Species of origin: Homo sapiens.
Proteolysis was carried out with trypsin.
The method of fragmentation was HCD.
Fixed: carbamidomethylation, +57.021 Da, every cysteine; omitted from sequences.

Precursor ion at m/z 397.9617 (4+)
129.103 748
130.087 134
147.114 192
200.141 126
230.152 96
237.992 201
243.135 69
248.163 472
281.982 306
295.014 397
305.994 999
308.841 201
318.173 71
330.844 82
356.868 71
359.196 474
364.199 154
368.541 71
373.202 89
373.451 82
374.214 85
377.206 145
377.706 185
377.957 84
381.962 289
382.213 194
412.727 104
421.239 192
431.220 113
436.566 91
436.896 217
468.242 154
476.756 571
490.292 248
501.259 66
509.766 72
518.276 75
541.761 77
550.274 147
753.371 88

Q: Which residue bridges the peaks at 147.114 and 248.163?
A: For a gap of 101.049, the match is threonine (T), with residue mass 101.048.

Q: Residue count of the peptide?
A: It has 13 residues.

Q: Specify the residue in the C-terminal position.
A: That is lysine (K).

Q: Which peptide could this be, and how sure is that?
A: {"AKQENRPQM[Oxidation]LETK": "99%"}

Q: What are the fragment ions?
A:
147.11 → y1 +K
248.16 → y2 +T
377.21 → y3 +E
490.29 → y4 +L
200.14 → b2 +AK
364.20 → b6 2+
243.14 → b6 3+
412.73 → b7 2+ +P
476.76 → b8 2+ +Q
318.17 → b8 3+
550.27 → b9 2+ +M[Oxidation]
129.10 → y1-H2O
130.09 → y1-NH3
230.15 → y2-H2O
359.20 → y3-H2O
501.26 → y8-NH3 2+
468.24 → b8-NH3 2+
541.76 → b9-NH3 2+
381.96 → precursor-CH4SO 4+
382.21 → precursor-CH4SO 4+ 13C

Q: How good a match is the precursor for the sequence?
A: Calculation gives m/z 397.9582, hence an error of +8.7 ppm.

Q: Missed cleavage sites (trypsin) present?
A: Missed after K2; count 1.

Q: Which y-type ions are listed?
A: y1, y2, y3 and y4.

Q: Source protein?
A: Uncharacterized protein C16orf46 (C16orf46, Q6P387), residues 358 to 370.